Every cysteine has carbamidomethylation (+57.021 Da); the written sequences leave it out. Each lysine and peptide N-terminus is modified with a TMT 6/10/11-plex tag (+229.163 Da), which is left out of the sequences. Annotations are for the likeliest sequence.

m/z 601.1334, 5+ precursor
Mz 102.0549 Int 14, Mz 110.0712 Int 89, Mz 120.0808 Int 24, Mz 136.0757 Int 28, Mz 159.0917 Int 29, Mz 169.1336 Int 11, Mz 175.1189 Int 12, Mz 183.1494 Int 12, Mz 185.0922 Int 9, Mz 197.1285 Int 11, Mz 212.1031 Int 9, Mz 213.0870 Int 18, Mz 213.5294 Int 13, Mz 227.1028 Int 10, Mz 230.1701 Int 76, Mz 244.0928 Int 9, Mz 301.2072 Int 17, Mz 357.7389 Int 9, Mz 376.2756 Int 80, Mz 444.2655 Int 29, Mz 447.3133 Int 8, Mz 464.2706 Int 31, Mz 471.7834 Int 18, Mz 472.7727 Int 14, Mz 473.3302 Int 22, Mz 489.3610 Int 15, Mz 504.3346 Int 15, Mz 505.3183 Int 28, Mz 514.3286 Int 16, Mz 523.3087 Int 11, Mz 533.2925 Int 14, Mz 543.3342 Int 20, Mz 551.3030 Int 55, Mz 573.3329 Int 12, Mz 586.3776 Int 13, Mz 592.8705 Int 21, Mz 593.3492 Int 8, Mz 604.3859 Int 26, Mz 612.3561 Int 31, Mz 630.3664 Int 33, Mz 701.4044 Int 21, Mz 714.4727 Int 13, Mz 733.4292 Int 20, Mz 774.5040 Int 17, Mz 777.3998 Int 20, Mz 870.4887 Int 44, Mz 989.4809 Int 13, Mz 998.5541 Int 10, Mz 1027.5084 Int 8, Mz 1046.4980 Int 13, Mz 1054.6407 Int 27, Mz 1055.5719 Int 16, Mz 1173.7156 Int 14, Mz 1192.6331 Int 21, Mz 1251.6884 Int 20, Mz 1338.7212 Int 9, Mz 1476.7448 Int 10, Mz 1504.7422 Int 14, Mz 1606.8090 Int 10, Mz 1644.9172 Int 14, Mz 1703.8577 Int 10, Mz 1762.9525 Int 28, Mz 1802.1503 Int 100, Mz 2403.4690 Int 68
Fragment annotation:
y1	376.2756
y2	505.3183
y3	604.3859
y4	733.4292
y5	870.4887
y9	1251.6884
y10	1338.7212
y14	1762.9525
b1	301.2072
b2	464.2706
b3	551.3030
b5	777.3998
y3-18	586.3776
b3-18	533.2925
a3	523.3087
imm(E)	102.0549
imm(H)	110.0712
imm(Y)	136.0757
intact tag	230.1701
Rank 1: AYSPELIVHPVLDSPNAVHEVEK (0.99)
Chemical formula: C131[13C]8H219N31[15N]2O40 | Calculated mass: 3000.6326 Da | Precursor mass error: -0.7 ppm | Bond coverage: 12 of 22 | From protein: ATP-dependent (S)-NAD(P)H-hydrate dehydratase (NAXD, Q8IW45) | Protein positions: 118-140 | Species: Homo sapiens | Neutral mass: 3000.631 Da | Order not shown by the fragments: P4-E5, L6-H9, P10-D13, P15-V18

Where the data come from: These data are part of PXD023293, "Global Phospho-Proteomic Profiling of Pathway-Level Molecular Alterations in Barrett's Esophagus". The sample analysed here came from Homo sapiens. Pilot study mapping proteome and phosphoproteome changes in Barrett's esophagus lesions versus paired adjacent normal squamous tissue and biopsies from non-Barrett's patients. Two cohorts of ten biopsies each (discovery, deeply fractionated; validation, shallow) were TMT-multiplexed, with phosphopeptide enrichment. Sample details: material: esophageal biopsy; multiplexed: Barrett's esophagus, paired adjacent normal and non-Barrett's control biopsies. Proteolysis was carried out with trypsin. Which instrument? Q Exactive HF-X. Fragment peaks have been charge-reduced to 1+ wherever their charge could be determined.